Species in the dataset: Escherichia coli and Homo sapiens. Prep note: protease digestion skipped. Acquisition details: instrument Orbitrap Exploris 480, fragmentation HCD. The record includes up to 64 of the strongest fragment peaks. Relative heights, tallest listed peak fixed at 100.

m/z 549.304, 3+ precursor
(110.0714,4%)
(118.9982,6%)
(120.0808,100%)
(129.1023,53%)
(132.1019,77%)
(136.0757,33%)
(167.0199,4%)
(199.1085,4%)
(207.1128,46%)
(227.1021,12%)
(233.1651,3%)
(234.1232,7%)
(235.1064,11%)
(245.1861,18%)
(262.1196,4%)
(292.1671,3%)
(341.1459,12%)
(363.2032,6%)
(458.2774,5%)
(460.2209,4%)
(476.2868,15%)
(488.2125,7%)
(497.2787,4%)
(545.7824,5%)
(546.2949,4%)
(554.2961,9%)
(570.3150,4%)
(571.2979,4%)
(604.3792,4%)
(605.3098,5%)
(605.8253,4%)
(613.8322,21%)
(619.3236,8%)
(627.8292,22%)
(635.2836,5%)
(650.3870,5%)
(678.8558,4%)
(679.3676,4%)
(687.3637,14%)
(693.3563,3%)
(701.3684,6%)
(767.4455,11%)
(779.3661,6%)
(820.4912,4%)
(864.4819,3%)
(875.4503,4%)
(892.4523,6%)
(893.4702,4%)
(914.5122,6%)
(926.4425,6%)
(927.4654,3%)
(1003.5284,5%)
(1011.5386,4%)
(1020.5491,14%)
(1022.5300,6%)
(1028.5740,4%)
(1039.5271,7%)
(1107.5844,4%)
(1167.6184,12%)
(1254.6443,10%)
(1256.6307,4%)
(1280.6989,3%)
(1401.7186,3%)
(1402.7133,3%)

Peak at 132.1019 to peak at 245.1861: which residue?
gap=113.0842; residue=leucine or isoleucine (L/I); residue mass=113.0841

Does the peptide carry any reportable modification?
No.

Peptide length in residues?
Residues: 13.

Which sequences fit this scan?
AYKIKYPENFFLL
Match probability: 0.99
Other possibilities: none found

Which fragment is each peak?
{"y(1)": 132.10, "y(2)": 245.19, "b(2)": 235.11, "b(3)": 363.20, "b(4)": 476.29, "b(5)": 604.38, "b(6)": 767.45, "b(8)²⁺": 497.28, "b(9)": 1107.58, "b(9)²⁺": 554.30, "b(10)": 1254.64, "b(10)²⁺": 627.83, "b(11)": 1401.72, "b(11)²⁺": 701.37, "b(4)-H2O": 458.28, "b(9)-NH3²⁺": 545.78, "a(2)": 207.11, "int PE-CO": 199.11, "int PE": 227.10, "int NF-CO": 234.12, "int NF": 262.12, "int YK": 292.17, "int PEN": 341.15, "int PENF": 488.21, "int PENFF": 635.28, "immonium F": 120.08, "immonium Y": 136.08, "b(11) 13C": 1402.71}

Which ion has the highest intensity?
What appears at m/z 120.0808 is immonium F, namely the immonium ion of phenylalanine.

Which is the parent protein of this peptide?
Serine/threonine-protein phosphatase PP1-alpha catalytic subunit (PPP1CA, P62136, Homo sapiens), residues 109 to 121; number of other genes with the same peptide: 2.

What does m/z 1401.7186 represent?
The peak at m/z 1401.7186 comes from b(11), that is, the first 11 residues (AYKIKYPENFF), charge 1+.